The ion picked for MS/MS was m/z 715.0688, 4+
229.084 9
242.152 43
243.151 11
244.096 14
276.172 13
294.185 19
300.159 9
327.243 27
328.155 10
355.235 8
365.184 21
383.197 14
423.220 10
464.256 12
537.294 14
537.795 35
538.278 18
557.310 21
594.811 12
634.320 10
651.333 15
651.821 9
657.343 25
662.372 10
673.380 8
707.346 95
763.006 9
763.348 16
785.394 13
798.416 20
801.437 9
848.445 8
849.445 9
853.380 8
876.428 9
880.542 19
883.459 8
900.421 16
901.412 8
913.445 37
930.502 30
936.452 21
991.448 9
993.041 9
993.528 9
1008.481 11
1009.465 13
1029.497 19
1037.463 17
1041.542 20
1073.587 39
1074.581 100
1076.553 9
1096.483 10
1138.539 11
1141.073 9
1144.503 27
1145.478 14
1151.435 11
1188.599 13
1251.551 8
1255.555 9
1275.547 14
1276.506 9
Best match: (+42.01)-ADVLDLHEAGGEDFAMDEDGDESIHK, 60% / something unlisted, 40%
Precursor neutral mass: 2856.246 Da
Identified fragments:
b2: 229.084
a3: 300.159
b3: 328.155
b4-H2O: 423.220
b6-H2O: 651.333
y7: 785.394
y8: 900.421

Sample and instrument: The sample material stems from Homo sapiens. Recorded for this sample: strain: HK-2; material: cells. Protein digestion was performed with trypsin. Which instrument and fragmentation? Q Exactive and HCD.